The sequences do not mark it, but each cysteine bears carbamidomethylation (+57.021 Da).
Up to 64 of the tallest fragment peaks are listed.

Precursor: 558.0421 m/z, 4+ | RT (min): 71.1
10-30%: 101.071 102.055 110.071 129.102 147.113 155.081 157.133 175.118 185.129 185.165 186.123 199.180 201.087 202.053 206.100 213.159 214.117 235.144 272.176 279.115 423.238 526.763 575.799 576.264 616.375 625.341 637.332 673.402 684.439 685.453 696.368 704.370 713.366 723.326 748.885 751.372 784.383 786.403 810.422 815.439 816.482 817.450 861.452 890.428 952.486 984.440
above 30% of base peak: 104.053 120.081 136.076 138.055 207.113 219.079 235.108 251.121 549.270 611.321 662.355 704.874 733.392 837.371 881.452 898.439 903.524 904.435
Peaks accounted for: 101.07 = Imm-Q, 102.06 = Imm-E, 104.05 = Imm-M, 120.08 = Imm-F, 129.10 = y1-H2O, 147.11 = y1, 549.27 = y5, 575.80 = b11(2+), 611.32 = b12(2+), 662.36 = y6, 713.37 = b14(2+), 733.39 = y7, 748.89 = b15(2+), 861.45 = y9
Candidate sequences:
1) RPAAQKPESQGAFGAALAEAMK	strong, 90%
PTMs: none; Chemical formula: C96H157N29O30S; Monoisotopic mass: 2228.1372 Da; Precursor error: +0.9 ppm; Share of listed intensity explained: 25%; Backbone bonds with an ion: 8 of 21
Probable co-eluting peptide: MFNFEDANK (2+, m/z 558.24): 279.12 = b2, 576.26 = y5, 723.33 = y6, 837.37 = y7, 984.44 = y8

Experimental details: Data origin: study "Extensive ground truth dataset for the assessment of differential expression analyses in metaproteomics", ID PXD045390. The peptides come from proteins digested with trypsin. Precursors were fragmented using HCD; instrument: Orbitrap Exploris 480.